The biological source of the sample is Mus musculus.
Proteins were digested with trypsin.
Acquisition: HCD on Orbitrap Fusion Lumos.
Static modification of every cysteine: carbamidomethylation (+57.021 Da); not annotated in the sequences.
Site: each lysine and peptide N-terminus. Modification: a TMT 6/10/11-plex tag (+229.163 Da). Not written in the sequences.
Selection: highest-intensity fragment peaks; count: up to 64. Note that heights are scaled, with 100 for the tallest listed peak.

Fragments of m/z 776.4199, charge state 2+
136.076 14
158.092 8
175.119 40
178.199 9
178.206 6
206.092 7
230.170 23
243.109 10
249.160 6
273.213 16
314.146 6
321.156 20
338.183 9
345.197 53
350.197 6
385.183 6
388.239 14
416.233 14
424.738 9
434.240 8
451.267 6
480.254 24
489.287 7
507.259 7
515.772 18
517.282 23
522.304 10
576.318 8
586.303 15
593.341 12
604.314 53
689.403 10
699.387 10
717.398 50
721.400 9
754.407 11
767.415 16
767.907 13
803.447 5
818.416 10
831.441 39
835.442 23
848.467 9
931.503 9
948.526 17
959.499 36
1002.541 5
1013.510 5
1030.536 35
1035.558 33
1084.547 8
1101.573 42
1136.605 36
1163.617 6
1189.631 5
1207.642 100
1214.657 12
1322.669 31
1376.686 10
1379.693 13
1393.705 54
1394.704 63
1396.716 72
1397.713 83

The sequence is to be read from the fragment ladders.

Precursor record: m/z 776.4199 | charge 2+ | neutral mass 1550.825 Da.

y-ion ladder, read starting at the C-terminus, from H2O plus a proton (19.018):
y1 175.119: +156.101 = R
y2 338.183: +163.064 = Y
y3 451.267: +113.084 = L/I
y4 522.304: +71.037 = A
y5 593.341: +71.037 = A
y6 721.400: +128.059 = Q
y7 835.442: +114.042 = N
y8 948.526: +113.084 = L/I
y9 1035.558: +87.032 = S
y10 1136.605: +101.047 = T
y11 1207.642: +71.037 = A
Beyond the last y ion, up to the whole peptide (MH+): 344.19 = D with the terminal +229.16

Starting from a proton (1.007), the b series reads from the N-terminus:
b1 345.197: +344.190 = D with the terminal +229.16
b2 416.233: +71.036 = A
b3 517.282: +101.049 = T
b4 604.314: +87.032 = S
b5 717.398: +113.084 = L/I
b6 831.441: +114.043 = N
b7 959.499: +128.058 = Q
b8 1030.536: +71.037 = A
b9 1101.573: +71.037 = A
b10 1214.657: +113.084 = L/I
Whole peptide (MH+, less water) minus the last b ion: 319.16 = possibly R + Y (order not shown)

The matched sequence, DATSLNQAALYR, has a theoretical mass of 1550.826 Da. The steps do not tell L from I, so the letters chosen there are not shown by the ladders.

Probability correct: 0.99
Interpreted peaks:
  136.076 immonium Y
  158.092 y1-NH3
  175.119 y1
  230.170 whole tag
  243.109 int(NQ)
  314.146 int(NQA)
  321.156 y2-NH3
  338.183 y2
  345.197 b1
  385.183 int(NQAA)
  388.239 a2
  416.233 b2
  434.240 y3-NH3
  451.267 y3
  489.287 a3
  517.282 b3
  522.304 y4
  576.318 y5-NH3
  586.303 b4-H2O
  593.341 y5
  604.314 b4
  689.403 a5
  699.387 b5-H2O
  717.398 b5
  721.400 y6
  767.415 parent-H2O^2
  767.907 parent-NH3^2
  803.447 a6
  818.416 y7-NH3
  831.441 b6
  835.442 y7
  931.503 y8-NH3
  948.526 y8
  959.499 b7
  1002.541 a8
  1013.510 b8-NH3
  1030.536 b8
  1035.558 y9
  1084.547 b9-NH3
  1101.573 b9
  1136.605 y10
  1189.631 y11-H2O
  1207.642 y11
  1214.657 b10